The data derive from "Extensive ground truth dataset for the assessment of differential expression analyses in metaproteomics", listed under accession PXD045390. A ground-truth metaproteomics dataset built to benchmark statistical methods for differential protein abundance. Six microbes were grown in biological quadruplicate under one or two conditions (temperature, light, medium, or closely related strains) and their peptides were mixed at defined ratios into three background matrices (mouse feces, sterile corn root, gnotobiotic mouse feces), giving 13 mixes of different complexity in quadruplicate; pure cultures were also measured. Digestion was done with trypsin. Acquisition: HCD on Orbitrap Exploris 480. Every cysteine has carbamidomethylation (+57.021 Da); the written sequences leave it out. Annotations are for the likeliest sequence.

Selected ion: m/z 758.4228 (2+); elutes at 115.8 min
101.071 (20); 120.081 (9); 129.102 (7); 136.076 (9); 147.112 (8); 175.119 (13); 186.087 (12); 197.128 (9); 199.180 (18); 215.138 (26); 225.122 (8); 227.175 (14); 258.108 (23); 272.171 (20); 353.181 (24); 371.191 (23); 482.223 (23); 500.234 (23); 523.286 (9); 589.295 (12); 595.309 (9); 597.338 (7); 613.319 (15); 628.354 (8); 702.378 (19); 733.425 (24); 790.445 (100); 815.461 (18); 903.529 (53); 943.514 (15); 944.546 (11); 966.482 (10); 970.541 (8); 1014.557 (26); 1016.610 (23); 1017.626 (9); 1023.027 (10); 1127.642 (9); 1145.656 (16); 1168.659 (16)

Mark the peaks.
147.112: y1+, 523.286: y5+, 733.425: y7+, 790.445: y8+, 903.529: y9+, 1016.610: y10+, 1145.656: y11+, 371.191: b3+, 500.234: b4+, 613.319: b5+, 129.102: y1-H2O+, 1127.642: y11-H2O+, 628.354: y12-H2O++, 225.122: b2-H2O+, 353.181: b3-H2O+, 482.223: b4-H2O+, 595.309: b5-H2O+, 215.138: a2+, 199.180: internal LI-CO, 227.175: internal LI, 258.108: internal QE, 101.071: immonium Q, 120.081: immonium F

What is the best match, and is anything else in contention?
* EIQELIGPLGFTAK (0.99)
Likely co-fragmented peptide: ANSDLAQLIEAVDR, 2+, precursor 757.89. Ions: 175.119: y1+, 186.087: b2+, 589.295: y5+, 702.378: y6+, 815.461: y7+, 943.514: y8+, 1014.557: y9+